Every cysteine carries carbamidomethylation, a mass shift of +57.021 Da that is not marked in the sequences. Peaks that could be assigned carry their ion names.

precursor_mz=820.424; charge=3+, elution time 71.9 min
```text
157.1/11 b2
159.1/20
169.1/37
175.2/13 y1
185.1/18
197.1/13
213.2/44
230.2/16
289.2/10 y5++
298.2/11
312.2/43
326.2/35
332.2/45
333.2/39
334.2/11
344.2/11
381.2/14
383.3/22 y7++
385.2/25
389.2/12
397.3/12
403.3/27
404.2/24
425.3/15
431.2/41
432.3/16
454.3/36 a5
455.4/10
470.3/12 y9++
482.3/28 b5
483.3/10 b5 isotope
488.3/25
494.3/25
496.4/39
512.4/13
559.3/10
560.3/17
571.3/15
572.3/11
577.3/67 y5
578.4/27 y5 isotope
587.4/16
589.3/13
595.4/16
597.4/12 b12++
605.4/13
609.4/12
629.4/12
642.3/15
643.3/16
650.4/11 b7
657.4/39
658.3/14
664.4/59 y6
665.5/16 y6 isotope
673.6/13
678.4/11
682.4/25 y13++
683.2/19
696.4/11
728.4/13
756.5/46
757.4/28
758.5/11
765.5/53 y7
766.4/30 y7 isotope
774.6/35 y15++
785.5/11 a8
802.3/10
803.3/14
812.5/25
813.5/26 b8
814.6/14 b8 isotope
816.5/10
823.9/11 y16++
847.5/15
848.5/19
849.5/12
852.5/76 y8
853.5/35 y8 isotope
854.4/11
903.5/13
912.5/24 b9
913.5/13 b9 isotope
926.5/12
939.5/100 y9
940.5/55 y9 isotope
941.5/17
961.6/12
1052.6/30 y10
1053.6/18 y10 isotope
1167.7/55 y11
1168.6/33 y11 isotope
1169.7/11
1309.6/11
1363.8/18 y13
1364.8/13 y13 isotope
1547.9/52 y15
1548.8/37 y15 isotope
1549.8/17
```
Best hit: GVPDLPAYVPSPVDLSSTSPFGTR - 99%
Modified residues: none
Molecular formula: C111H171N27O36
Intensity explained: 47%
Bond coverage: 15 of 23
Source protein: RNA editing complex protein MP63 (Tb10.6k15.2310, Q38AE3)
Precursor neutral mass: 2458.250 Da
Order not shown by the fragments: G1-V2, P3-L5, P6-A7, P10-S11, P20-T23

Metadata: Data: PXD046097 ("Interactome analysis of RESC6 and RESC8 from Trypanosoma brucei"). Taxon: Trypanosoma brucei. Sample details: strain: procyclic form 29-13; material: mitochondrial extract; extract: streptavidin pulldown of biotinylated proteins; genotype: RESC6-TurboID, RESC14 RNAi. Digestion was done with trypsin. Precursors were fragmented using HCD; instrument: Orbitrap Fusion Lumos. Low-resolution MS/MS; allow 0.5 m/z on fragment masses.